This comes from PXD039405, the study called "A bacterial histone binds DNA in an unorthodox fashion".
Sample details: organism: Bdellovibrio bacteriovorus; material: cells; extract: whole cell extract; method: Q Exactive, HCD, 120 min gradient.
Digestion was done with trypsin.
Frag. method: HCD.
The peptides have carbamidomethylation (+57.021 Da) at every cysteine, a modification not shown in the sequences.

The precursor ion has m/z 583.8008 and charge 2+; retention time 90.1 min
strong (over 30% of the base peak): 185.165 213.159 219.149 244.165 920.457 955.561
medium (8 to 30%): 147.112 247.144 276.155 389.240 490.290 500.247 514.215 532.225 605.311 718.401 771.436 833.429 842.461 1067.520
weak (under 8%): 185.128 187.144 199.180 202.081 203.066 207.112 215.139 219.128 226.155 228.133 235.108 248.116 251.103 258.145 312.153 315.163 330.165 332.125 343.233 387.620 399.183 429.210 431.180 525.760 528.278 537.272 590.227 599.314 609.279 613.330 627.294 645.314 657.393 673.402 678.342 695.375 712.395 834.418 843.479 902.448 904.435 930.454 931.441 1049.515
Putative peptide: VFSDIDTLEK
Certainty: almost certain
Elemental formula: C52H83N11O19
Monoisotopic mass: 1165.5867 Da
Intensity explained: 51%
Backbone bonds with an ion: 9 of 9
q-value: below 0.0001
Protein: VWFA domain-containing protein (batA, Q6MJI3)
Residues: 286-295
Species: Bdellovibrio bacteriovorus
Precursor neutral mass: 1165.587 Da
Order not shown by the fragments: none
What each peak is: 147.112 (y1) | 187.144 (int(TL-CO)) | 203.066 (int(SD)) | 207.112 (int(FS-CO)) | 215.139 (int(TL)) | 219.149 (a2) | 235.108 (int(FS)) | 247.144 (b2) | 258.145 (y2-H2O) | 276.155 (y2) | 312.153 (int(IDT-H2O)) | 330.165 (int(IDT)) | 389.240 (y3) | 431.180 (int(SDID)) | 490.290 (y4) | 525.760 (y9-NH3++) | 605.311 (y5) | 718.401 (y6) | 833.429 (y7) | 902.448 (y8-H2O) | 920.457 (y8) | 1049.515 (y9-H2O) | 1067.520 (y9)
Probably mixed in: VLLANSNLVPK (2+), giving 213.159 (b2) | 244.165 (y2) | 343.233 (y3) | 657.393 (y6) | 712.395 (b7) | 771.436 (y7) | 955.561 (y9)